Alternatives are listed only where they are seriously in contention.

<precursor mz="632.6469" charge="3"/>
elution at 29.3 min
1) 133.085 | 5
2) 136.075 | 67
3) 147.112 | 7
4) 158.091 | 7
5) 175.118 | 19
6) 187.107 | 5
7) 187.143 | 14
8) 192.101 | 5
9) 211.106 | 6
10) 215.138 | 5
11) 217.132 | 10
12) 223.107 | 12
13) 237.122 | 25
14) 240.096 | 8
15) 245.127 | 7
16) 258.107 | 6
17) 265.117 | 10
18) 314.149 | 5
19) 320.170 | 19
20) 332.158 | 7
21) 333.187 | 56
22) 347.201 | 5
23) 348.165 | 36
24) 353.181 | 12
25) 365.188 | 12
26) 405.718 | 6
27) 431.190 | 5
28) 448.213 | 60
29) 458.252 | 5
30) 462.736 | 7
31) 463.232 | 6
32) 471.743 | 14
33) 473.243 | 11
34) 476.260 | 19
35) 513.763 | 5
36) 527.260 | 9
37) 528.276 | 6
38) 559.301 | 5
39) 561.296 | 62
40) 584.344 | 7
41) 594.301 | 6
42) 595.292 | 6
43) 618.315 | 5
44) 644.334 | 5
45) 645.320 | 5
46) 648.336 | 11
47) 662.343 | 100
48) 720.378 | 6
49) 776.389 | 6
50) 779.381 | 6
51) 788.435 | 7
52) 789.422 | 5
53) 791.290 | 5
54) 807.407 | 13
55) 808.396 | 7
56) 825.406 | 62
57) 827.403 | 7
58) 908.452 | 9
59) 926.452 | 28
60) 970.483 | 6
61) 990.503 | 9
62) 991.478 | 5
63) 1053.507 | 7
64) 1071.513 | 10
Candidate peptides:
1. LN(-nh3)HKPFSYTYTIDSAR	tentative
Measured neutral mass: 1894.919 Da
Interpreted peaks: 662.343 y6+, 136.075 immonium Y, 561.296 y5+, 825.406 y7+, 448.213 y4+, 333.187 y3+, 348.165 b3+, 926.452 y8+, 237.122 int YT-CO, 476.260 b4+, 320.170 a3+, 175.118 y1+, 187.143 int TI-CO, 807.407 b7+, 217.132 int PF-CO, 1071.513 b9+, 265.117 int YT, 527.260 b9-H2O++, 245.127 int PF, 332.158 int PFS, 1053.507 b9-H2O+, 158.091 y1-NH3+, 211.106 b2+, 720.378 b6+, 458.252 b4-H2O+, 215.138 int TI, 431.190 y4-NH3+, 645.320 y6-NH3+, 644.334 y6-H2O+, 314.149 int PFS-H2O

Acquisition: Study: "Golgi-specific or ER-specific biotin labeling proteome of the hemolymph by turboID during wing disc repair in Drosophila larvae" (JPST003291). The analysed material came from Drosophila melanogaster. The proteins were cleaved with trypsin. Instrument = Q Exactive; fragmentation = HCD.